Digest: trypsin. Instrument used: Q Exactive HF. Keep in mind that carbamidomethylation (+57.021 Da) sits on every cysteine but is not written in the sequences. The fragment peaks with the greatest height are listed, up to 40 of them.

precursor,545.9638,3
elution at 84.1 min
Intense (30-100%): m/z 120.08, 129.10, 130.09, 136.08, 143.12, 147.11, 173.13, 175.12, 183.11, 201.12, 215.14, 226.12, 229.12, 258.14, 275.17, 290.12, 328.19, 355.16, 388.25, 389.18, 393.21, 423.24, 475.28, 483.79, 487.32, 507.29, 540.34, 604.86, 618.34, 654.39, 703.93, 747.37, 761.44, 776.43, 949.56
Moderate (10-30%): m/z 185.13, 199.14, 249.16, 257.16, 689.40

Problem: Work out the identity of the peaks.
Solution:
y1 +K: 147.11
y2 +Q: 275.17
y3 +L: 388.25
y4 +V: 487.32
y6 +AM: 689.40
y7 +S: 776.43
b3 +KYT: 393.21
b6 +PQE: 747.37
y1-H2O: 129.10
y1-NH3: 130.09
y2-H2O: 257.16
y2-NH3: 258.14
internal SAM: 290.12
internal PQE: 355.16
internal SAMV: 389.18
Y immonium: 136.08

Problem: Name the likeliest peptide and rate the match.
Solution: KYTPQEISAMVLQK
Reliability: 0.99
Not ruled out: none

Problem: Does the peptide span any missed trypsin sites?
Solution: 1 left uncut: after K1.